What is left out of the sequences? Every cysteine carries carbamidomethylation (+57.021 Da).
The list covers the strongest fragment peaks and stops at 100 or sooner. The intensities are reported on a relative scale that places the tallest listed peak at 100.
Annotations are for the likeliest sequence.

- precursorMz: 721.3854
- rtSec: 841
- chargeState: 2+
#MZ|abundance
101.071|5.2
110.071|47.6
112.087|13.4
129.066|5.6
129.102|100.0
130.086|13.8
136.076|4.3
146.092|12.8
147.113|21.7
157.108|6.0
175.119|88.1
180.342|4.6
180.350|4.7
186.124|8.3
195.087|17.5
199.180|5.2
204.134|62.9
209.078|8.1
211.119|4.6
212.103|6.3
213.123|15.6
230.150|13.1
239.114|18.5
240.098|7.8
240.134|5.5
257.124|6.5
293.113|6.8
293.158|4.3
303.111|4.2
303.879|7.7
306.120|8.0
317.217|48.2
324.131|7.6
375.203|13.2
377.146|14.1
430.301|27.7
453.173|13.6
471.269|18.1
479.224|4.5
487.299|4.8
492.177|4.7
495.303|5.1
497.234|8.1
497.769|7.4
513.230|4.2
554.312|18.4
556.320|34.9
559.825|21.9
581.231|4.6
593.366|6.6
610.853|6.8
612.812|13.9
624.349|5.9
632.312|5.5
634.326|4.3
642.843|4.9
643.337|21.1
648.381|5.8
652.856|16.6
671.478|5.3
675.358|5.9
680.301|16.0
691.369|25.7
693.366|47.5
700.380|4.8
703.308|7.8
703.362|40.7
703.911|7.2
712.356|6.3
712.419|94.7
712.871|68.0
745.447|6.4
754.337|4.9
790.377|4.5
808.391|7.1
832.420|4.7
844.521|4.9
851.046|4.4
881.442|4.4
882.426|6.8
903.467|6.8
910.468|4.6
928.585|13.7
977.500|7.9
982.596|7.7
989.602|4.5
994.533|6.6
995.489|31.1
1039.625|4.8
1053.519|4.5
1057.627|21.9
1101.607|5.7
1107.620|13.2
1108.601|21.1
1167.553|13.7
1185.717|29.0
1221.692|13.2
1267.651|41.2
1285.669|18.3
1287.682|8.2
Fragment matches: 175.12 y1 +R, 989.60 y7, 495.30 y7^2, 559.83 y8^2 +E, 624.35 y9^2 +E, 652.86 y10^2 +G, 195.09 b2 +HG, 324.13 b3 +E, 453.17 b4 +E, 581.23 b5 +Q, 680.30 b6 +V, 808.39 b7 +K, 1267.65 b10 +IW(kyn)R, 634.33 b10^2, 157.11 y1-H2O, 745.45 y5-NH3, 844.52 y6-NH3, 1101.61 y8-NH3, 1287.68 y10-NH3, 306.12 b3-H2O, 790.38 b7-H2O, 903.47 b8-H2O, 712.87 prec-NH3^2, 101.07 imm. Q, 110.07 imm. H, 112.09 imm. R-NH3
Matches:
1) HGEEQVKIW(kyn)RR - 90%
Modified residues: oxidation to kynurenine on W9 | Formula: C62H100N22O18 | Precursor error: -1.6 ppm | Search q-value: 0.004 | Source protein: Phosphoglycerate mutase 2 (PGAM2, P15259) | Position in protein: 107-117 | Organism: Homo sapiens

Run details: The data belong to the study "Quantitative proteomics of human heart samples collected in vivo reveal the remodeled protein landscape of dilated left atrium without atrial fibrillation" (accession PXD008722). The sample was taken from Homo sapiens. Sample conditions: material: right atrium biopsy; clinical group: mitral valve regurgitation; fraction: 12. The digestion used trypsin. Instrument: Q Exactive; fragmentation: HCD.